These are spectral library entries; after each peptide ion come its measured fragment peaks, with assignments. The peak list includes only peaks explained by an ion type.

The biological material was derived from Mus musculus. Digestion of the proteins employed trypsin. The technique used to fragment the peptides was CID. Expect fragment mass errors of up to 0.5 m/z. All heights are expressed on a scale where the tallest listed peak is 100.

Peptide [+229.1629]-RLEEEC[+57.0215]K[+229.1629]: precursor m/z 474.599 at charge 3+
268.70	14	y2^2
314.88	35	b3^2
376.29	56	y1
377.27	6	y1 iso1
379.47	45	b4^2
444.01	100	b5^2
468.81	51	p-H2O^3
482.31	18	b2-NH3
483.29	5	b2-NH3 iso1
523.79	10	b6^2
536.30	79	y2
537.23	14	y2 iso1
611.30	27	b3-NH3
647.24	17	y3-H2O
665.30	35	y3
794.25	19	y4
Match confidence: near certain, 99%

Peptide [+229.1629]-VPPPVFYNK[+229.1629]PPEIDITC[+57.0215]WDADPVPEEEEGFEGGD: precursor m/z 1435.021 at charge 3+
751.13	22	b9^2
1083.46	11	b15^2
1133.64	4	b16^2
1194.37	25	y11
1195.52	16	y11 iso1
1307.10	11	b18^2
1364.65	8	b19^2
1390.41	10	y13
1391.41	8	y13 iso1
1400.21	29	b20^2
1457.71	36	b21^2
1505.43	6	y14
1506.42	5	y14 iso1
1555.80	100	b23^2
1691.38	3	y16
1692.44	2	y16 iso1
1732.93	2	b26^2
1792.90	3	y29^2
Match confidence: near certain, 99%

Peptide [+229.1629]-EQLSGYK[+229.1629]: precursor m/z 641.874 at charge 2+
359.15	47	b1
376.23	33	y1
459.20	5	a2
487.17	62	b2
488.31	7	b2 iso1
539.22	15	y2
540.14	5	y2 iso1
572.19	11	a3
596.21	39	y3
597.24	10	y3 iso1
600.29	58	b3
633.05	100	p-H2O^2
683.25	78	y4
684.19	9	y4 iso1
687.26	29	b4
688.19	4	b4 iso1
744.23	16	b5
796.33	44	y5
879.31	12	a6
907.27	43	b6
908.27	6	b6 iso1
924.33	54	y6
925.38	23	y6 iso1
Match confidence: near certain, 99%

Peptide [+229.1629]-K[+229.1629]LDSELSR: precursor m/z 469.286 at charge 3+
158.07	3	y1-NH3
175.05	6	y1
245.09	2	y2-NH3
375.24	14	y3
376.25	3	y3 iso1
408.31	100	b3^2
442.69	9	b4-H2O^2
451.89	7	b4^2
463.32	39	p-H2O^3
504.17	3	y4
516.38	46	b5^2
572.93	28	b6^2
591.23	40	y5
592.27	10	y5 iso1
607.37	10	b7-H2O^2
616.47	48	b7^2
706.18	4	y6
819.23	2	y7
Match confidence: near certain, 99%